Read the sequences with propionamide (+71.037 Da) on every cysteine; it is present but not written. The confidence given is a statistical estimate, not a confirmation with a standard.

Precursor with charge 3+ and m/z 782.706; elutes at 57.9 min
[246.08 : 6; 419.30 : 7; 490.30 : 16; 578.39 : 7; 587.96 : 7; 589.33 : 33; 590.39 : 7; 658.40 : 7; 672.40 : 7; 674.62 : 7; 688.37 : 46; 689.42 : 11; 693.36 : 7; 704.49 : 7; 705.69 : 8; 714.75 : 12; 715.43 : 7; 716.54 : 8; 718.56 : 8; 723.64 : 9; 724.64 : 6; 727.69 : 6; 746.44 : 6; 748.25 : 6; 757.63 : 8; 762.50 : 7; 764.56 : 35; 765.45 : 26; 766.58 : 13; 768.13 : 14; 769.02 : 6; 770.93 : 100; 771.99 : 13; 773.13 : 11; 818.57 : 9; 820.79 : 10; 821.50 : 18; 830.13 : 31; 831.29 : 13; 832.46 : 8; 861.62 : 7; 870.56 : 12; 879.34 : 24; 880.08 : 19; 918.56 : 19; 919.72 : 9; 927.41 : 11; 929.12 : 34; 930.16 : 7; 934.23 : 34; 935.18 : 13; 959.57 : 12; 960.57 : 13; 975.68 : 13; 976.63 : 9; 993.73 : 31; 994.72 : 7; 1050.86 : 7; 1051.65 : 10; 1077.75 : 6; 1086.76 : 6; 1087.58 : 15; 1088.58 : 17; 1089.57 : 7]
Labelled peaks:
ion	m/z
y4	490.30
y5	589.33
y6	688.37
y8	918.56
b6	693.36
b7	764.56
b8	927.41
b10²⁺	578.39
b13²⁺	714.75
b15²⁺	830.13
b16²⁺	879.34
b17²⁺	929.12
b18²⁺	993.73
b20²⁺	1086.76
y15-H2O²⁺	818.57
b7-H2O	746.44
b16-H2O²⁺	870.56
y5+i	590.39
y6+i	689.42
Peptide call: EHNQAIAYLDDGTMVVVEDAR
Est. probability: 0.99
Other candidates: none in contention
Modifications: none
Intensity explained: 39%
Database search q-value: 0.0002
Neutral mass: 2345.096 Da

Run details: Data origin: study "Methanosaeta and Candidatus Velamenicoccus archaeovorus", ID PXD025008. Metaproteomics of a methanogenic limonene-degrading enrichment culture containing Methanosaeta and the Omnitrophica (OP3) epibiont Candidatus Velamenicoccus archaeovorus, to study its predatory metabolism. Two replicate cultures were split by differential centrifugation into three cell fractions (10kS cells, 100S aggregates, 100S cells), each separated by SDS-PAGE into 10 gel slices. Recorded for this sample: run type: fraction series; organism: Methanosaeta and Candidatus Velamenicoccus archaeovorus (enrichment culture); material: cells; medium: methanogenic medium with limonene as carbon source; extract: 10 000 S pellet (10kS cells); fraction: gel slice 02. Proteins were digested with trypsin. Spectra were recorded on LTQ Orbitrap Velos using CID fragmentation. MS2 resolution: low (0.5 m/z tolerance).